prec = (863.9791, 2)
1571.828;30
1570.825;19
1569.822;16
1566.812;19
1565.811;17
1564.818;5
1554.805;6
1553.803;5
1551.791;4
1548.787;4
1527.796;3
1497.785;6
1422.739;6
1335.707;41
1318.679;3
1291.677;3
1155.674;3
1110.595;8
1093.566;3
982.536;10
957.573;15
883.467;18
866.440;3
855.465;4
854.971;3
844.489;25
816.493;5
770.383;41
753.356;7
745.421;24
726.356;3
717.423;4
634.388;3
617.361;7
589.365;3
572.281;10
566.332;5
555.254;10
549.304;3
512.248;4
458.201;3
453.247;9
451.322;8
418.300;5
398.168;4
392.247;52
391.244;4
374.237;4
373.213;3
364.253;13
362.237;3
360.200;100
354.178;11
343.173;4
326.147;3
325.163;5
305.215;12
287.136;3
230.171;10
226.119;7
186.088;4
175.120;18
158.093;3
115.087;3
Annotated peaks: y3 = 360.200; b1 = 392.247; y12 = 1335.707; y7 = 770.383; b5 = 844.489; b4 = 745.421; y1 = 175.120; y8 = 883.467; b6 = 957.573; a1 = 364.253; intact tag = 305.215; internal PQQ = 354.178; y5 = 572.281; y5-NH3 = 555.254; y9 = 982.536; internal PQQV = 453.247; y10 = 1110.595; b3 = 617.361; internal PQ = 226.119; y7-NH3 = 753.356; a5 = 816.493; internal PQQVL = 566.332; internal PDGQ = 398.168; a4 = 717.423; y3-NH3 = 343.173; precursor-NH3++ = 855.465; internal GQ = 186.088; y8-NH3 = 866.440; y10-NH3 = 1093.566; a3 = 589.365; b8 = 1155.674; precursor-H2O++ = 854.971; y1-NH3 = 158.093; y4-NH3 = 458.201; y12-NH3 = 1318.679
Proposed peptides:
  [TMTpro]-SPQQVLPTPDGQR (prob. 99%)
Modified residues: a TMTpro tag on the N-terminus
Chemical formula: C68[13C]7H124N20[15N]2O24
Error: +5.9 ppm
Share of listed intensity explained: 71%
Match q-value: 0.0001
Source protein: NADPH:adrenodoxin oxidoreductase, mitochondrial (Fdxr, Q61578)
Protein's organism: Mus musculus
Stretches of unproven order: P2-Q3, P7-T8, P9-D10, G11-Q12

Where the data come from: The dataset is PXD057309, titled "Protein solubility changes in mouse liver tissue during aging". Sample source (organism): Mus musculus. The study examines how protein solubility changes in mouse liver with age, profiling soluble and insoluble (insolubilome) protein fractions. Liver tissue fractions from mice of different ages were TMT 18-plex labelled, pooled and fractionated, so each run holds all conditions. Experimental condition: run type: fraction series; material: liver; fraction: 31. Enzyme: trypsin. Fragmentation by HCD; spectra measured on Orbitrap Exploris 480.